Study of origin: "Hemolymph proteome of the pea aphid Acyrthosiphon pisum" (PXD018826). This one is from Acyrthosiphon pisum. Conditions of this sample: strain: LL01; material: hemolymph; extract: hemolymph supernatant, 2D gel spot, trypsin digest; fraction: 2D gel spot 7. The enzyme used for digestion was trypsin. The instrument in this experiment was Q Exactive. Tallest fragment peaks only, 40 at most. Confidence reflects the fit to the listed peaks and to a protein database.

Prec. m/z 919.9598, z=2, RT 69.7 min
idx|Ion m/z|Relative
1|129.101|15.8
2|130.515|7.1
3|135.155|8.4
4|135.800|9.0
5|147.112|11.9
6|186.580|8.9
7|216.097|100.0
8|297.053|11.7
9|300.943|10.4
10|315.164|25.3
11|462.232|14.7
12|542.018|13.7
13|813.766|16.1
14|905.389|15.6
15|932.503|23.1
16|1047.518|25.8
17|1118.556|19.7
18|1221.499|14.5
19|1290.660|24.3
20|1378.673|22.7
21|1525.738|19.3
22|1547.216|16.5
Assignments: 147.112 is y1, 932.503 is y8, 1047.518 is y9, 1118.556 is y10, 1290.660 is y12, 216.097 is b2, 315.164 is b3, 462.232 is b4, 129.101 is y1-H2O
Top candidate: SQVFSTAADSQTQVEIK
Probability: 99%
Calculated monoisotopic mass: 1837.9058 Da
Explained intensity: 60%
Protein's organism: Acyrthosiphon pisum